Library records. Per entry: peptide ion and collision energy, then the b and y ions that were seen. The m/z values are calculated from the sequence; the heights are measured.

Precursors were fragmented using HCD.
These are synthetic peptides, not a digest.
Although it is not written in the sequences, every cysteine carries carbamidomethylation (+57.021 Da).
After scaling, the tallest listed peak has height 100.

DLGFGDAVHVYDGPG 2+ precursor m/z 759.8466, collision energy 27
1346.60 : 20 = b13
1290.57 : 39 = y13
1289.58 : 16 = b12
1233.55 : 10 = y12
1174.55 : 13 = b11
1086.49 : 53 = y11
1029.46 : 10 = y10
1011.49 : 14 = b10
914.44 : 16 = y9
912.42 : 9 = b9
843.40 : 8 = y8
775.36 : 3 = b8
744.33 : 21 = y7
722.33 : 1 = b14++
702.33 : 1 = y14++
676.29 : 4 = b7
673.80 : 1 = b13++
645.79 : 10 = y13++
645.29 : 1 = b12++
617.28 : 5 = y12++
607.27 : 4 = y6
605.26 : 3 = b6
543.75 : 1 = y11++
508.20 : 7 = y5
490.23 : 4 = b5
433.21 : 9 = b4
345.14 : 13 = y4
286.14 : 83 = b3
230.11 : 49 = y3
229.12 : 61 = b2
173.09 : 100 = y2

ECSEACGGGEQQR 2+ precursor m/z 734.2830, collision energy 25
1293.45 : 3 = b12
1178.49 : 30 = y11
1165.39 : 3 = b11
1091.45 : 13 = y10
962.41 : 66 = y9
891.37 : 100 = y8
737.22 : 7 = b6
731.34 : 91 = y7
674.32 : 28 = y6
669.76 : 5 = y12++
617.30 : 19 = y5
589.75 : 11 = y11++
577.19 : 10 = b5
560.28 : 8 = y4
506.16 : 10 = b4
481.71 : 5 = y9++
446.19 : 5 = y8++
431.24 : 16 = y3
377.11 : 4 = b3
303.18 : 12 = y2
290.08 : 25 = b2
175.12 : 16 = y1

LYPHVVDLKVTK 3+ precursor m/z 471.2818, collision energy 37
1038.63 : 12 = y9
901.57 : 62 = y8
802.50 : 80 = y7
703.43 : 25 = y6
633.37 : 11 = b11++
610.33 : 5 = b5
588.41 : 43 = y5
568.35 : 27 = y10++
519.82 : 69 = y9++
511.27 : 6 = b4
475.32 : 41 = y4
401.76 : 6 = y7++
347.23 : 70 = y3
294.71 : 46 = y5++
277.15 : 17 = b2
248.16 : 100 = y2
147.11 : 82 = y1

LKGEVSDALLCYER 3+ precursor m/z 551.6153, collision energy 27
1186.61 : 1 = b11
1126.52 : 1 = y9
1039.49 : 1 = y8
1026.58 : 5 = b10
924.46 : 2 = y7
913.50 : 39 = b9
853.42 : 9 = y6
800.41 : 45 = b8
770.38 : 1 = y13++
740.34 : 68 = y5
729.38 : 11 = b7
627.26 : 100 = y4
614.35 : 2 = b6
593.81 : 1 = b11++
527.32 : 3 = b5
513.80 : 1 = b10++
467.22 : 28 = y3
462.73 : 1 = y7++
457.25 : 2 = b9++
428.25 : 1 = b4
427.22 : 3 = y6++
400.71 : 6 = b8++
370.67 : 18 = y5++
365.19 : 4 = b7++
314.13 : 11 = y4++
307.68 : 1 = b6++
304.16 : 6 = y2
242.19 : 2 = b2
234.12 : 1 = y3++
175.12 : 6 = y1

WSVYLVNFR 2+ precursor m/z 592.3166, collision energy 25
997.55 : 37 = y8
910.51 : 65 = y7
862.45 : 1 = b7
811.45 : 100 = y6
748.40 : 1 = b6
649.33 : 2 = b5
648.38 : 57 = y5
536.25 : 4 = b4
535.30 : 54 = y4
455.76 : 4 = y7++
436.23 : 28 = y3
406.23 : 4 = y6++
373.19 : 9 = b3
324.70 : 1 = y5++
322.19 : 4 = y2
274.12 : 34 = b2
175.12 : 4 = y1

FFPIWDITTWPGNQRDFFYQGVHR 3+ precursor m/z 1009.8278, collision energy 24
1367.17 : 18 = y22++
1262.10 : 66 = y20++
1169.06 : 51 = y19++
1111.55 : 25 = y18++
1055.01 : 46 = y17++
1004.48 : 71 = y16++
987.98 : 27 = b16++
953.96 : 29 = y15++
860.92 : 100 = y14++
806.39 : 14 = b6
691.36 : 16 = b5
505.28 : 13 = b4
392.20 : 21 = b3
295.14 : 32 = b2
175.12 : 13 = y1

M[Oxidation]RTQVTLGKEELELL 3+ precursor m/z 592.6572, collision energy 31
1160.61 : 4 = b10
1043.60 : 5 = y9
1031.57 : 6 = b9
930.51 : 11 = y8
903.47 : 26 = b8
846.45 : 63 = b7
822.93 : 29 = b14++
766.39 : 93 = b13++
733.37 : 40 = b6
701.87 : 45 = b12++
645.33 : 45 = b11++
632.32 : 72 = b5
580.81 : 16 = b10++
572.83 : 4 = y10++
533.25 : 35 = b4
405.19 : 4 = b3
367.19 : 18 = b6++
316.66 : 6 = b5++
304.14 : 5 = b2
267.13 : 7 = b4++
245.19 : 72 = y2
132.10 : 100 = y1